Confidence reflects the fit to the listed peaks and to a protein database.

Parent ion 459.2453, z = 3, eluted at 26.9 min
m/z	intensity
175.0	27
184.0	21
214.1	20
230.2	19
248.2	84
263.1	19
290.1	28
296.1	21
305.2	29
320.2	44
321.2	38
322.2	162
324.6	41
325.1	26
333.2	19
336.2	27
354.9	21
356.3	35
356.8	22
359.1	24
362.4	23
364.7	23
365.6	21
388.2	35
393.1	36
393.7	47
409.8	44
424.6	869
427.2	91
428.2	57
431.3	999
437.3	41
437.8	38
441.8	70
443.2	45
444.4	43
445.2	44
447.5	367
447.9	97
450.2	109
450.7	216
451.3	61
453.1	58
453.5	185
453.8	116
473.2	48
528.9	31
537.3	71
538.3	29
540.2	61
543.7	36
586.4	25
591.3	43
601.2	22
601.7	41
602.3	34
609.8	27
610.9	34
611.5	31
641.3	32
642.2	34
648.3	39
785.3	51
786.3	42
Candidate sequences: {"(+304.21)-SAQGSTLHDR": "80%"}
Annotated peaks: 175.0 (y1), 290.1 (y2), 427.2 (y3), 453.5 (prec-H2O³⁺), 540.2 (y4), 591.3 (b3), 641.3 (y5), 648.3 (b4), 785.3 (y7)

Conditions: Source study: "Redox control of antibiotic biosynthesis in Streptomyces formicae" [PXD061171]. Organism of origin: Streptomyces formicae. The peptides come from proteins digested with trypsin. Precursors were fragmented using CID; instrument: Orbitrap Eclipse. Fragments were measured at unit resolution, so match them within 0.5 m/z.